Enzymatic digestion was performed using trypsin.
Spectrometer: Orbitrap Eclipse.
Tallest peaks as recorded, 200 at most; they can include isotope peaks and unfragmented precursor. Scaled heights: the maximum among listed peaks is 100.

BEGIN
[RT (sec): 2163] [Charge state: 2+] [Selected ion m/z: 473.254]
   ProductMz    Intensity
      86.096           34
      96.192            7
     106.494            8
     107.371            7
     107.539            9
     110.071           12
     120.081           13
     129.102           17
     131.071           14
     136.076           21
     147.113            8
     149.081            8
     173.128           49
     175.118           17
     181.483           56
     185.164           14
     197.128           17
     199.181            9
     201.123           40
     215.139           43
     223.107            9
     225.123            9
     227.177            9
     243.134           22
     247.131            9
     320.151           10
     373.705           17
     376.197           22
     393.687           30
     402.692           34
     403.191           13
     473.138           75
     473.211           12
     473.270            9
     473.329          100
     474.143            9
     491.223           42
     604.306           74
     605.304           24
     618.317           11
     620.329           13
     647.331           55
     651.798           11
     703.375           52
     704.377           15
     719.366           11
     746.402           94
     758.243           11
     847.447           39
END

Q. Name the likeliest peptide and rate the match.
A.
1. ELVLDNSR (prob. 99%)

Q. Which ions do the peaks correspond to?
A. 86.096 Imm-L/I, 175.118 y1+, 215.139 a2+, 225.123 b2-H2O+, 243.134 b2+, 376.197 y3+, 473.211 y4-H2O+, 491.223 y4+, 604.306 y5+, 605.304 y5+ M+1, 703.375 y6+, 704.377 y6+ M+1

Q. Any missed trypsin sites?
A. No.

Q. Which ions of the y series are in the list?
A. y1, y3, y4, y5 and y6.

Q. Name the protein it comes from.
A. Acidic leucine-rich nuclear phosphoprotein 32 family member A (ANP32A, P39687), residues 21 to 28.

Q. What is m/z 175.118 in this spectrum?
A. m/z 175.118, ion y1+, the last residue (R), charge 1+.